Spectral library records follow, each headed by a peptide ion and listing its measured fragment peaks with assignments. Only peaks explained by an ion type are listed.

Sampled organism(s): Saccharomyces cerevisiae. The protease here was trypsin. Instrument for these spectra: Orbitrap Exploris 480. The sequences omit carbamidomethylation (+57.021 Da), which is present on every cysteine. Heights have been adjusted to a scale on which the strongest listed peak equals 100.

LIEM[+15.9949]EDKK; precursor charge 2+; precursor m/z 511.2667
129.103 22 y(1)-H2O
130.087 4 y(1)-NH3
147.113 9 y(1)
199.181 100 a(2)
227.176 18 b(2)
259.075 9 int(EM[+15.9949]-H2O)
275.208 30 y(2)
277.087 6 int(EM[+15.9949])
454.725 5 y(7)²⁺
602.316 10 y(5)-CH4SO
666.316 12 y(5)
731.358 35 y(6)-CH4SO
777.347 17 y(6)-H2O
795.355 56 y(6)
844.447 12 y(7)-CH4SO
908.444 15 y(7)
Estimated confidence: 99%